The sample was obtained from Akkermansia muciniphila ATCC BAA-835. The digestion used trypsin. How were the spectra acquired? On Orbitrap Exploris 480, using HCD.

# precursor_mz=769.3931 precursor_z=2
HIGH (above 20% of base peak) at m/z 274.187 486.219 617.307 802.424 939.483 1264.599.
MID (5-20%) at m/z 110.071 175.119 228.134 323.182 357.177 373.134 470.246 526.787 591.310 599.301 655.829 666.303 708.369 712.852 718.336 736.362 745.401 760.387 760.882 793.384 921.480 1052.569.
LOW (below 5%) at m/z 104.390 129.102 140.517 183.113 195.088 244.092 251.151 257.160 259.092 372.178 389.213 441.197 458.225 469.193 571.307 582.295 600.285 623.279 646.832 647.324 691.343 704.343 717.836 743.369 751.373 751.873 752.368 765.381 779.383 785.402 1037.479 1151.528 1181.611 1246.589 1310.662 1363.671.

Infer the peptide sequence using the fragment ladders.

The precursor ion (m/z 769.3931, charge 2+) has a neutral mass of 1536.772 Da.

Here is the y series, read from the C-terminus and starting from water plus a proton (19.018):
y1 175.119: +156.101 = R
y2 274.187: +99.068 = V
y3 389.213: +115.026 = D
y5 617.307: +228.094 = a gap that may be D + L/I, or E + V, or M + P, or N + N (this step gives no order)
y6 745.401: +128.094 = K
y7 802.424: +57.023 = G
y8 939.483: +137.059 = H
y9 1052.569: +113.086 = L/I
y10 1181.611: +129.042 = E
y11 1310.662: +129.051 = E
MH+ - last y ion: 227.12 = a gap that may be L/I + N, or Q + V (this step gives no order)

b series | from N-terminus | start H+ (1.007):
b2 228.134: +227.127 = a gap that may be A + R, or L/I + N, or Q + V (this step gives no order)
b3 357.177: +129.043 = E
b4 486.219: +129.042 = E
b5 599.301: +113.082 = L/I
b6 736.362: +137.061 = H
b7 793.384: +57.022 = G
b8 921.480: +128.096 = K
b ion 1264.599: +343.119 = a stretch that the mass alone does not identify
b ion 1363.671: +99.072 = V
Subtracting water and the last b ion from MH+: 156.10 = R

Reading, N- to C-terminus: [227.127 Da]EELHGK[228.094 Da]DVR (unresolved stretches are given as masses). Each L may be isoleucine.

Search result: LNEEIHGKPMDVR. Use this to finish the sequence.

227.127 Da is LN, whose residues add up to 227.127.
228.094 Da is PM, whose residues add up to 228.093.
Peptide mass: 1536.772 Da (calculated).

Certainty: 0.99
What each peak is: 175.119 -> y(1), 274.187 -> y(2), 389.213 -> y(3), 617.307 -> y(5), 745.401 -> y(6), 802.424 -> y(7), 939.483 -> y(8), 470.246 -> y(8)^2+, 1052.569 -> y(9), 526.787 -> y(9)^2+, 1181.611 -> y(10), 591.310 -> y(10)^2+, 1310.662 -> y(11), 655.829 -> y(11)^2+, 712.852 -> y(12)^2+, 228.134 -> b(2), 357.177 -> b(3), 486.219 -> b(4), 599.301 -> b(5), 736.362 -> b(6), 793.384 -> b(7), 921.480 -> b(8), 1264.599 -> b(11), 1363.671 -> b(12), 257.160 -> y(2)-NH3, 600.285 -> y(5)-NH3, 785.402 -> y(7)-NH3, 704.343 -> y(12)-NH3^2+, 469.193 -> b(4)-NH3, 1246.589 -> b(11)-H2O, 458.225 -> a(4), 571.307 -> a(5), 708.369 -> a(6), 760.387 -> precursor-H2O^2+, 760.882 -> precursor-NH3^2+, 195.088 -> internal HG, 244.092 -> internal NE, 251.151 -> internal IH, 259.092 -> internal EE, 323.182 -> internal HGK, 372.178 -> internal EEI, 373.134 -> internal NEE, 110.071 -> imm(H)